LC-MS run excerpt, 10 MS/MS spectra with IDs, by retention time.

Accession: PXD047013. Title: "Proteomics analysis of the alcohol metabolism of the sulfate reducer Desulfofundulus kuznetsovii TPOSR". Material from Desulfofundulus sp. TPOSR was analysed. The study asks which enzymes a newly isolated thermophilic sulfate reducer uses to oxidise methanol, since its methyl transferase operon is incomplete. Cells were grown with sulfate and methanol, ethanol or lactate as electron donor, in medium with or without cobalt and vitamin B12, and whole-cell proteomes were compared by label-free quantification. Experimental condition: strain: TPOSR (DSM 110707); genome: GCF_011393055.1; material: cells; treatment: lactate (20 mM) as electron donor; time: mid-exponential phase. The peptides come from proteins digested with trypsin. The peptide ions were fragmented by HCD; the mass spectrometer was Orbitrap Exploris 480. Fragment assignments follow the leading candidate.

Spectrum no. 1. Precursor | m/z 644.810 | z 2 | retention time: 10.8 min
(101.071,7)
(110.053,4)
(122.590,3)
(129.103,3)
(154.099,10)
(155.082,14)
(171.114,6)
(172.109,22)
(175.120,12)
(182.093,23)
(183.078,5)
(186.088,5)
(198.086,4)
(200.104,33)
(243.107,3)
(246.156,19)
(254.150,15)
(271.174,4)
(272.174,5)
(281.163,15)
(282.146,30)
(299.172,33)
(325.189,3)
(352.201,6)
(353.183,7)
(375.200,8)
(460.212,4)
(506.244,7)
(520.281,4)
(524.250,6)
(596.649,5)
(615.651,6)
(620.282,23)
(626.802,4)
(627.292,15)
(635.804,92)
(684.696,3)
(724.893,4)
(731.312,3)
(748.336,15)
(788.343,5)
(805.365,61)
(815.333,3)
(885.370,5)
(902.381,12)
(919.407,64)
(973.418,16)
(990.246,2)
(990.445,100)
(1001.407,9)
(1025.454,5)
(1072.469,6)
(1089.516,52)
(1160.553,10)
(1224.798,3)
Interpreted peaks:
175.120 y1
246.156 y2
375.200 y3
506.244 y4
620.282 y5
748.336 y6
805.365 y7
919.407 y8
460.212 y8++
990.445 y9
1089.516 y10
1160.553 y11
200.104 b2
299.172 b3
731.312 y6-NH3
788.343 y7-NH3
902.381 y8-NH3
973.418 y9-NH3
182.093 b2-H2O
183.078 b2-NH3
281.163 b3-H2O
282.146 b3-NH3
352.201 b4-H2O
353.183 b4-NH3
524.250 b6-NH3
1025.454 b10-H2O
101.071 a1
172.109 a2
271.174 a3
635.804 precursor-H2O++
171.114 int(AV)
186.088 int(AN)
Call: QAVANGQNMEAR
Match confidence: very high, 99%

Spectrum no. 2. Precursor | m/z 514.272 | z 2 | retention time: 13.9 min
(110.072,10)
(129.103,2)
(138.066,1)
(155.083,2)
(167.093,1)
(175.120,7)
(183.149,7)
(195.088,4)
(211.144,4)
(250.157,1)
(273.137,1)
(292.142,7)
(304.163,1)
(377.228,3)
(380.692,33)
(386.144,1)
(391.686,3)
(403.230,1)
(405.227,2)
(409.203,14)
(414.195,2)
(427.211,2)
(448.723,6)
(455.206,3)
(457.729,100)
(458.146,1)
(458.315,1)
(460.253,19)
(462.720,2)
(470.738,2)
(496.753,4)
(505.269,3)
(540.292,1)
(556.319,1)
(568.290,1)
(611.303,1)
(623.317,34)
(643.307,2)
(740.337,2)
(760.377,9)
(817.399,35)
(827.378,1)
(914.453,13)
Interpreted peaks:
175.120 y1
304.163 y2
403.230 y3
460.253 y4
623.317 y5
760.377 y6
380.692 y6++
817.399 y7
409.203 y7++
914.453 y8
457.729 y8++
211.144 b2
405.227 b4
568.290 b5
427.211 b8++
448.723 y8-H2O++
250.157 b3-H2O
183.149 a2
377.228 a4
540.292 a5
505.269 precursor-H2O++
155.083 int(PG)
167.093 int(GH-CO)
195.088 int(GH)
292.142 int(PGH)
455.206 int(PGHY)
110.072 immonium H
Call: LPGHYGVER
Match confidence: very high, 99%

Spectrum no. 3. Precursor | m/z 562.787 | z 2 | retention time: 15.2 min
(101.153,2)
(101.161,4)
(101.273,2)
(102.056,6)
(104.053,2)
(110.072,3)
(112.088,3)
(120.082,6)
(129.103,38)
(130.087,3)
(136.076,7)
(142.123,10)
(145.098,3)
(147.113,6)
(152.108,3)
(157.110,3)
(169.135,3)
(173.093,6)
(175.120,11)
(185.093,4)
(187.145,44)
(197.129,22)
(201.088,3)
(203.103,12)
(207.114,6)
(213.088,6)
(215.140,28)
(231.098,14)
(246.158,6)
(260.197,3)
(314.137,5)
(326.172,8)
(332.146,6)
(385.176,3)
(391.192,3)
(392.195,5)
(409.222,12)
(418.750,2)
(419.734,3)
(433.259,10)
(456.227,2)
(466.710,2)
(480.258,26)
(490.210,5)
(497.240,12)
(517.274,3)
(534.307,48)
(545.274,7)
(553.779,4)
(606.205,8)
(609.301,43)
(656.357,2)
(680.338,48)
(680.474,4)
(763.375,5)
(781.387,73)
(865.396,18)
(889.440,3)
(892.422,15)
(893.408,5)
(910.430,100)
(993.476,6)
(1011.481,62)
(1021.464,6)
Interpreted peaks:
175.120 y1
246.158 y2
409.222 y3
480.258 y4
609.301 y5
680.338 y6
781.387 y7
910.430 y8
1011.481 y9
215.140 b2
157.110 y1-H2O
392.195 y3-NH3
763.375 y7-H2O
892.422 y8-H2O
893.408 y8-NH3
993.476 y9-H2O
497.240 y9-H2O++
197.129 b2-H2O
326.172 b3-H2O
187.145 a2
553.779 precursor-H2O++
145.098 int(TA-CO)
173.093 int(TA)
201.088 int(AE)
203.103 int(TE-CO)
213.088 int(TE-H2O)
231.098 int(TE)
314.137 int(TET-H2O)
332.146 int(TET)
102.056 immonium E
112.088 immonium R-NH3
136.076 immonium Y
Call: ITETAEAYAR
Match confidence: very high, 99%

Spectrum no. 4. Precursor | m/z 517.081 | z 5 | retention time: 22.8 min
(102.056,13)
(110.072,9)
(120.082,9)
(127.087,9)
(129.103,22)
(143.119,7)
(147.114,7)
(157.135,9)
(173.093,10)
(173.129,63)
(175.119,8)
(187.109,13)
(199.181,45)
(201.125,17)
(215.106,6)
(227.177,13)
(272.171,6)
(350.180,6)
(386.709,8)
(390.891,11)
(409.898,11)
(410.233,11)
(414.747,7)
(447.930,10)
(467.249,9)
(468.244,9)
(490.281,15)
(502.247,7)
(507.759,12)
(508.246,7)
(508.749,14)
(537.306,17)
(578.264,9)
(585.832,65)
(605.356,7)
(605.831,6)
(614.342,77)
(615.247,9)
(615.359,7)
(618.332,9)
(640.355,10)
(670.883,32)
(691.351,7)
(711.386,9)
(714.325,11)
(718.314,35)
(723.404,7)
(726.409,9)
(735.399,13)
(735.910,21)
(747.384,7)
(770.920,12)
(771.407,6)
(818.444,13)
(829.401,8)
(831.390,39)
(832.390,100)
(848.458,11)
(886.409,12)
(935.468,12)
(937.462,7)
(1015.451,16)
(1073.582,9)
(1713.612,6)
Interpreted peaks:
175.119 y1
640.355 y6
711.386 y7
848.458 y8
1073.582 y10
537.306 y10++
585.832 y11++
390.891 y11+++
614.342 y12++
409.898 y12+++
670.883 y13++
735.399 y14++
770.920 y15++
747.384 y22+++
227.177 b2
605.831 y12-NH3++
726.409 y14-H2O++
468.244 b5-H2O
199.181 a2
102.056 immonium E
110.072 immonium H
120.082 immonium F
410.233 y12+++ M+1
Call: LLDSGHFAVTAEIGPPKHASAHGIR
Match confidence: very high, 99%

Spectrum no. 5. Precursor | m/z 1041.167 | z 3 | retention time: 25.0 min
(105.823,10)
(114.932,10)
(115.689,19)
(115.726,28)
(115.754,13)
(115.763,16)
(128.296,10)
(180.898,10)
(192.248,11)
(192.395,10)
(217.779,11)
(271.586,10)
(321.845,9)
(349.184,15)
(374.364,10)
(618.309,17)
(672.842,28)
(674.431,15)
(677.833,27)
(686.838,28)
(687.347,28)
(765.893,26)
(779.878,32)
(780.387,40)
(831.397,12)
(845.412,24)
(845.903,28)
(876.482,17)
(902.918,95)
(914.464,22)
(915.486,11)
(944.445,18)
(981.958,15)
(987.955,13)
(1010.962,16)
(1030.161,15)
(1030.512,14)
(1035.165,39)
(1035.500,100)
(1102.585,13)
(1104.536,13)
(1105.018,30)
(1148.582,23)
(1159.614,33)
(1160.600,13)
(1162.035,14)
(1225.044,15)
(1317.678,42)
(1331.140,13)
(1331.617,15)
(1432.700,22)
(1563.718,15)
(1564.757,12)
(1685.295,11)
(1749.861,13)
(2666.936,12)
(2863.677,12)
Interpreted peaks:
349.184 y3
674.431 y6
876.482 y8
1102.585 y10
1159.614 y11
1317.678 y13
1432.700 y14
1563.718 y15
1104.536 y20++
914.464 b8
1148.582 b10
618.309 b11++
686.838 b12++
779.878 b13++
845.412 b14++
902.918 b15++
981.958 b17++
677.833 b12-H2O++
1035.165 precursor-H2O+++
1035.500 precursor-NH3+++
Call: SIRETVNNPHSHWMDGTGPESDIVISSR
Match confidence: high, 90%

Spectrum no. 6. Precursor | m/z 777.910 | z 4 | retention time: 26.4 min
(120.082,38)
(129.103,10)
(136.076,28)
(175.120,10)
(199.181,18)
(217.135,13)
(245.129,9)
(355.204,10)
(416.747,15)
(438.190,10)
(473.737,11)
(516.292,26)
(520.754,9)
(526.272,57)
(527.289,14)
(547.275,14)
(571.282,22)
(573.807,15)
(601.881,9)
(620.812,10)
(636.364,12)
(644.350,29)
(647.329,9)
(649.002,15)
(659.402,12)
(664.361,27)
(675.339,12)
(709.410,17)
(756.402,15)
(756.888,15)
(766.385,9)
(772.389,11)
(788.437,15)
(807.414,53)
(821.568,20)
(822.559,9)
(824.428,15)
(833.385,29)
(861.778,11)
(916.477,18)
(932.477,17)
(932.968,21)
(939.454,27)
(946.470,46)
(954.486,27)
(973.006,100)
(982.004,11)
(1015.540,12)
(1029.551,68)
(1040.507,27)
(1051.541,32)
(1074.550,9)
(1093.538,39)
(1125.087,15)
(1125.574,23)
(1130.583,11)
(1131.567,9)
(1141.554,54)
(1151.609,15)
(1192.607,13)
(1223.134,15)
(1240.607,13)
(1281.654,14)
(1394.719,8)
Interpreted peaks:
175.120 y1
516.292 y4
644.350 y5
807.414 y6
954.486 y7
1051.541 y8
526.272 y8++
932.477 y15++
982.004 y16++
1074.550 y18++
1125.087 y19++
1223.134 y21++
664.361 b5
573.807 b10++
973.006 b17++
649.002 b17+++
1029.551 b18++
1151.609 b20++
199.181 a2
636.364 a5
217.135 int(PF-CO)
245.129 int(PF)
438.190 int(YHH)
120.082 immonium F
136.076 immonium Y
Call: LLYHHPVTGQVVAREEDIPFYQNQVR
Match confidence: very high, 99%

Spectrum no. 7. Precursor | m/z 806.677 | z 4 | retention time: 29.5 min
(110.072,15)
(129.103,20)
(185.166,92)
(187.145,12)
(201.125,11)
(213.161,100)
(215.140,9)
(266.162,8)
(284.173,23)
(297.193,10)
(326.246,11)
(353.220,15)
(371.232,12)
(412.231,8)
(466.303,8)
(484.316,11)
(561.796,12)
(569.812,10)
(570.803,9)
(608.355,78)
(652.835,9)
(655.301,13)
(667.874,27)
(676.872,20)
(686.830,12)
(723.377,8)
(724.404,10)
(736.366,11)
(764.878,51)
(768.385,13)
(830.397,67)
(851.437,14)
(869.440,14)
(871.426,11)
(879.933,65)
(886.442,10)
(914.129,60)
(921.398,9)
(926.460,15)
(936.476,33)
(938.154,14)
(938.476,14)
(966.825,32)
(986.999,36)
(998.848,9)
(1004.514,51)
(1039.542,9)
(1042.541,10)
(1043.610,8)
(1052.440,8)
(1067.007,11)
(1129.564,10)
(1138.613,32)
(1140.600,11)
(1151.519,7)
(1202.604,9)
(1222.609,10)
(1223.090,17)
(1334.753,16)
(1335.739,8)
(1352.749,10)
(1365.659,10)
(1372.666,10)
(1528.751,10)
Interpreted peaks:
1129.564 y9
686.830 y11++
736.366 y12++
1528.751 y13
764.878 y13++
830.397 y14++
879.933 y15++
936.476 y16++
986.999 y17++
1222.609 y21++
914.129 y24+++
966.825 y26+++
1004.514 y27+++
213.161 b2
326.246 b3
484.316 b5
1138.613 b11
569.812 b11++
1352.749 b13
676.872 b13++
466.303 b5-H2O
1334.753 b13-H2O
1335.739 b13-NH3
667.874 b13-H2O++
724.404 b14-H2O++
1039.542 b20-NH3++
185.166 a2
187.145 int(IT-CO)
201.125 int(IS)
215.140 int(IT)
297.193 int(PAK)
110.072 immonium H
Call: VLISAPAKNEDITIVMGVNEDKYDPAQHR
Match confidence: high, 90%

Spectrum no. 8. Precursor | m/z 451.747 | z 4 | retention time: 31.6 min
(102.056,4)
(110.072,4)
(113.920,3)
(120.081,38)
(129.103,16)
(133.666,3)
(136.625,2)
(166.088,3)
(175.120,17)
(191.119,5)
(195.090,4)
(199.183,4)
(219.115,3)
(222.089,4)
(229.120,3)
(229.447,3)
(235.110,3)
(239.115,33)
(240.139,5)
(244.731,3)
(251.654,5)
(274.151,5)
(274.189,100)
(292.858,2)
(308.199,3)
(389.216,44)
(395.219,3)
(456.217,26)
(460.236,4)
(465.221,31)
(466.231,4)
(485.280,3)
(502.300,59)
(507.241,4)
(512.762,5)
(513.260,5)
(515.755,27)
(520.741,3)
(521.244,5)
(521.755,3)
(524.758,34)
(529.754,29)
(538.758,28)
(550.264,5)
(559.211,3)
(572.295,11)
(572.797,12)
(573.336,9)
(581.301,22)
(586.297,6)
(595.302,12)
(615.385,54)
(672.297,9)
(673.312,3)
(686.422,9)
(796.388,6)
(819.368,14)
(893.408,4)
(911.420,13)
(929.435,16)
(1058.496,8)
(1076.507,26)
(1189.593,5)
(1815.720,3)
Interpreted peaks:
175.120 y1
274.189 y2
389.216 y3
502.300 y4
251.654 y4++
615.385 y5
308.199 y5++
929.435 b8
465.221 b8++
1076.507 b9
538.758 b9++
1189.593 b10
595.302 b10++
485.280 y4-NH3
911.420 b8-H2O
456.217 b8-H2O++
1058.496 b9-H2O
529.754 b9-H2O++
586.297 b10-H2O++
102.056 a1
229.120 int(LD)
120.081 immonium F
Call: EKLDRGDDFILLDVR
Match confidence: very high, 99%

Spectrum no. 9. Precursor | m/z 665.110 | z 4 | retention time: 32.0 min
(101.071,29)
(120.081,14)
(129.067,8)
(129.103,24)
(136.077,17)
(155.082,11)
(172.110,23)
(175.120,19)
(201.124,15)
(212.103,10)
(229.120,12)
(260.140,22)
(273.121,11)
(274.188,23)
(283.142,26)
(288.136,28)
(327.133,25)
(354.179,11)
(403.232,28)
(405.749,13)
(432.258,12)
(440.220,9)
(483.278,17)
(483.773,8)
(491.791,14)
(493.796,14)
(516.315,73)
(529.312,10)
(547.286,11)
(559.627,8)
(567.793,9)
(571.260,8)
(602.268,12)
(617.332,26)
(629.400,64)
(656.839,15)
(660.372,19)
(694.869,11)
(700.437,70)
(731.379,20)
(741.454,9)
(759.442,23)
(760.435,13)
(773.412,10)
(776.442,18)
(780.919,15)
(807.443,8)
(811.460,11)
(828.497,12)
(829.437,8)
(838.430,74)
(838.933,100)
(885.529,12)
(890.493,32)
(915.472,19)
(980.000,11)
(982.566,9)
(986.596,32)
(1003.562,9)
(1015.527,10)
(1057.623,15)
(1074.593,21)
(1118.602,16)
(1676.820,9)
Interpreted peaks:
175.120 y1
274.188 y2
403.232 y3
516.315 y4
629.400 y5
700.437 y6
828.497 y7
885.529 y8
982.566 y9
491.791 y9++
288.136 b2
602.268 b5
567.793 b10++
617.332 b11++
731.379 b13++
780.919 b14++
838.430 b15++
915.472 b17++
811.460 y7-NH3
405.749 y7-H2O++
483.278 y9-NH3++
829.437 b15-H2O++
260.140 a2
155.082 int(PG)
201.124 int(VE-CO)
229.120 int(VE)
283.142 int(PGQ)
354.179 int(PGQA)
101.071 immonium Q
838.933 b15++ M+1
Call: TWQGEPLKGHVVEVDPGQALLEVR
Match confidence: very high, 99%

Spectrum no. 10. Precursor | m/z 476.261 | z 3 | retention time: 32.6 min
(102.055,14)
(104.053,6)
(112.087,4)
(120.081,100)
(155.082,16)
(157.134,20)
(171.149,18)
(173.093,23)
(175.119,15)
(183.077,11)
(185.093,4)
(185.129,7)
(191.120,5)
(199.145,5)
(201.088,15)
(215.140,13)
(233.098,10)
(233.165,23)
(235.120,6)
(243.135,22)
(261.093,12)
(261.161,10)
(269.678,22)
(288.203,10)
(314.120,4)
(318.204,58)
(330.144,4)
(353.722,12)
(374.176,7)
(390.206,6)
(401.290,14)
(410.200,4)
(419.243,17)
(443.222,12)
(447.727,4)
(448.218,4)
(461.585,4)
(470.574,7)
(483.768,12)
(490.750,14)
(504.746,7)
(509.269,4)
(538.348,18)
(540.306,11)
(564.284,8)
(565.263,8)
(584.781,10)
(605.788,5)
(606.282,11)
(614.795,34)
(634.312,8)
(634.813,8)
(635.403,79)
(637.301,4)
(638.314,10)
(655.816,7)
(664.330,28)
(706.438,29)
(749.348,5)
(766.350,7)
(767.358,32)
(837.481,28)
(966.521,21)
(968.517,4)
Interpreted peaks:
175.119 y1
288.203 y2
401.290 y3
538.348 y4
269.678 y4++
635.403 y5
318.204 y5++
706.438 y6
353.722 y6++
837.481 y7
419.243 y7++
966.521 y8
483.768 y8++
540.306 y9++
201.088 b2
261.161 y4-NH3++
183.077 b2-H2O
330.144 b3-H2O
102.055 a1
173.093 a2
215.140 int(LE-CO)
233.098 int(EM-CO)
235.120 int(PH)
243.135 int(LE)
261.093 int(EM)
374.176 int(LEM)
390.206 int(FLE)
104.053 immonium M
112.087 immonium R-NH3
120.081 immonium F
Call: EAFLEMAPHIIR
Match confidence: high, 90%